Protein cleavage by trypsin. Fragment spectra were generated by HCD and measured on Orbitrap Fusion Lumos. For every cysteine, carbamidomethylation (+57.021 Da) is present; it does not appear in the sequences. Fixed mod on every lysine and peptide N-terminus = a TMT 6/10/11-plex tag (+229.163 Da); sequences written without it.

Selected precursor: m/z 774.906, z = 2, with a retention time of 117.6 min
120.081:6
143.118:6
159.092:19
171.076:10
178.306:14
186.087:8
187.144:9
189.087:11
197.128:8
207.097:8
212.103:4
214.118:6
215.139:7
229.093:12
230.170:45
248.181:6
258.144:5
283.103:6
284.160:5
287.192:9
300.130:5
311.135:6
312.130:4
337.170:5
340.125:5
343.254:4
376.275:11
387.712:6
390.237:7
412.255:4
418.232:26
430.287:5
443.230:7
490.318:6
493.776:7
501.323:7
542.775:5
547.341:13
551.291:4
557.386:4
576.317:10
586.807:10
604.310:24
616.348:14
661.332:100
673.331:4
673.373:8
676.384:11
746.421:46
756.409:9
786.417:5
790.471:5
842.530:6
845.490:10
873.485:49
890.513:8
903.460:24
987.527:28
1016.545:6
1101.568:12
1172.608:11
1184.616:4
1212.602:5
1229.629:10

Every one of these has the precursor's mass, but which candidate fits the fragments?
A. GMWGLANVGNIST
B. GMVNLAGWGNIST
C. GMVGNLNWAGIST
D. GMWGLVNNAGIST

The answer is GMWGLVNNAGIST, option D.

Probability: 99%
Peaks accounted for:
661.332	b_4
873.485	b_6
230.170	intact tag
987.527	b_7
418.232	b_2
604.310	b_3
159.092	imm(W)
229.093	int. NN
1101.568	b_8
1172.608	b_9
189.087	y_2-H2O
1229.629	b_10
576.317	a_3
845.490	a_6
756.409	b_5-H2O
287.192	b_1
207.097	y_2
186.087	int. NA
390.237	a_2
214.118	int. VN
258.144	int. GIS
300.130	int. NNA
1212.602	b_10-NH3